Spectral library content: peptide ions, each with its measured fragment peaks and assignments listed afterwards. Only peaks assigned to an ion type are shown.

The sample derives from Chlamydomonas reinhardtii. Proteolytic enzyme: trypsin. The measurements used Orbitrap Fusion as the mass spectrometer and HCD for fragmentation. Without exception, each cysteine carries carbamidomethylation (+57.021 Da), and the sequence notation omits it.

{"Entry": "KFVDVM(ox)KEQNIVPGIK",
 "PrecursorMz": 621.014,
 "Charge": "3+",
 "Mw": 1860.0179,
 "peaks": {"129.1023": [75.7, "y1-H2O"], "130.0862": [7.6, "y1-NH3"], "147.1127": [21.3, "y1"], "268.1654": [9.6, "internal PGI"], "276.1704": [11.3, "b2"], "362.1715": [7.8, "internal FVD"], "414.2705": [100.0, "y4"], "497.2578": [11.7, "b8^2"], "513.3383": [16.0, "y5"], "599.6802": [34.1, "precursor-CH4SO^3"], "615.0101": [11.3, "precursor-H2O^3"], "636.8520": [8.2, "y11^2"], "674.8497": [14.2, "b11^2"], "711.9005": [8.1, "y13-CH4SO^2"], "724.3830": [9.7, "b12^2"], "740.4650": [9.5, "y7"], "743.8983": [16.5, "y13^2"], "761.4339": [24.5, "y14-CH4SO^2"], "793.4347": [8.5, "y14^2"], "834.9694": [9.8, "y15-CH4SO^2"], "866.9681": [23.1, "y15^2"], "867.4714": [35.7, "y15^2 M+1"], "868.5281": [11.0, "y8"]}}
Match confidence: 0.99

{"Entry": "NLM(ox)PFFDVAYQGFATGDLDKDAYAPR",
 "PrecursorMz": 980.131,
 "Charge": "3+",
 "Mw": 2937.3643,
 "peaks": {"120.0806": [9.9, "Imm-F"], "136.0755": [18.1, "Imm-Y"], "200.1395": [41.9, "a2"], "228.1340": [39.1, "b2"], "245.1283": [14.1, "y4-NH3^2"], "272.1714": [16.3, "y2"], "311.1709": [30.0, "b3-CH4SO"], "343.2070": [7.8, "y3"], "375.1694": [85.1, "b3"], "392.1968": [8.5, "internal PFF"], "507.2236": [30.8, "internal PFFD"], "577.3088": [31.0, "y5"], "606.2916": [15.1, "internal PFFDV"], "661.3232": [9.7, "y12^2"], "677.3275": [13.7, "internal PFFDVA"], "692.3352": [9.4, "y6"], "798.8866": [9.1, "y15^2"], "820.4326": [9.8, "y7"], "855.4061": [10.7, "y23^3"], "904.4177": [15.7, "y24^3"], "904.7532": [30.4, "y24^3 M+1"], "935.4604": [8.7, "y8"], "944.4452": [11.1, "y17^2"], "1029.4980": [14.2, "y19^2"], "1029.9995": [19.7, "y19^2 M+1"], "1087.0116": [23.8, "y20^2"], "1160.5454": [18.7, "y21^2"], "1161.0522": [39.8, "y21^2 M+1"], "1220.5895": [12.5, "y11"], "1282.6086": [100.0, "y23^2"], "1321.6396": [12.4, "y12"], "1392.6742": [8.0, "y13"]}}
Match confidence: 0.99